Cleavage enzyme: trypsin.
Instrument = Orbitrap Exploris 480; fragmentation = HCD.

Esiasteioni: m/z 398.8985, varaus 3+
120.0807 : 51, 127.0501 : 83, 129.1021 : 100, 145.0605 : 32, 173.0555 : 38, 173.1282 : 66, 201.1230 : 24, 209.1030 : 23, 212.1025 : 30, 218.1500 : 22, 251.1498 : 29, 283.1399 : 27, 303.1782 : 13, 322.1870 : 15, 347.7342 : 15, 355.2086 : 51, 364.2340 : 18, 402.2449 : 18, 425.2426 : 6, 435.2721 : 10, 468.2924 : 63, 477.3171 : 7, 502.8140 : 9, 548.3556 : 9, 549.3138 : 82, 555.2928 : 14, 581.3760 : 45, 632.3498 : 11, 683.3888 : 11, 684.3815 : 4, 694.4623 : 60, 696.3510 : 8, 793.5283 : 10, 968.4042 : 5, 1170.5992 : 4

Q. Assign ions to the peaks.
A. 218.1500 y(2); 355.2086 y(3); 468.2924 y(4); 581.3760 y(5); 694.4623 y(6); 347.7342 y(6)(2+); 793.5283 y(7); 173.0555 b(2); 129.1021 y(1)-H2O; 201.1230 y(2)-NH3; 502.8140 y(9)-H2O(2+); 145.0605 a(2); 322.1870 internal LHA; 364.2340 internal ILH; 435.2721 internal ILHA; 477.3171 internal LILH

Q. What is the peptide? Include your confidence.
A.
  GDQTVLILHAK (confidence 99%)

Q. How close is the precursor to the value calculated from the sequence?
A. m/z calculated: 398.8996. Resulting error: -2.6 ppm.

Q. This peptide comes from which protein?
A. Recombining binding protein suppressor of hairless (RBPJ, Q06330), residues 44 to 54.